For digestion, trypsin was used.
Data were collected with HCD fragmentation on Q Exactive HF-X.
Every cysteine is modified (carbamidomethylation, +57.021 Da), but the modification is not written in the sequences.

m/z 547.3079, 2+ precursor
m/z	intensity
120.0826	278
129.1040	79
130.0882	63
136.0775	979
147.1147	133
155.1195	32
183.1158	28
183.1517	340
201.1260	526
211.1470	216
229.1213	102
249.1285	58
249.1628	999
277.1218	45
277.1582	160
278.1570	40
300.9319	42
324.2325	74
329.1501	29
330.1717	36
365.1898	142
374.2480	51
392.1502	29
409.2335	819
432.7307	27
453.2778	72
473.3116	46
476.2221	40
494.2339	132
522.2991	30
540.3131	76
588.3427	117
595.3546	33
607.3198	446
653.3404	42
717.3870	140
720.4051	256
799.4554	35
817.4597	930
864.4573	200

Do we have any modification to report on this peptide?
None.

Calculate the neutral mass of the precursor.
It is 1092.601 Da, since (m/z − 1.00728) × 2 gives that value.

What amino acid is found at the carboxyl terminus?
Lysine (K).

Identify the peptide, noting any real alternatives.
YLPLLESMK (very strong, 99%)

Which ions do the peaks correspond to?
129.1040: y1-H2O
130.0882: y1-NH3
136.0775: immonium Y
147.1147: y1
183.1517: int LP-CO
211.1470: int LP
249.1628: a2
277.1582: b2
278.1570: y2
324.2325: int LPL
330.1717: int LES
365.1898: y3
409.2335: y7^2
453.2778: int PLLE
476.2221: y4-H2O
494.2339: y4
540.3131: int PLLES
607.3198: y5
720.4051: y6
799.4554: y7-H2O
817.4597: y7

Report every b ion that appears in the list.
b2.

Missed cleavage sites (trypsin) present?
Missed sites: 0.

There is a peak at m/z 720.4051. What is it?
It is y6 at m/z 720.4051: the last 6 residues (LLESMK), charge 1+.

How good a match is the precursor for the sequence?
From the calculated m/z, 547.3017, an error of +11.3 ppm follows.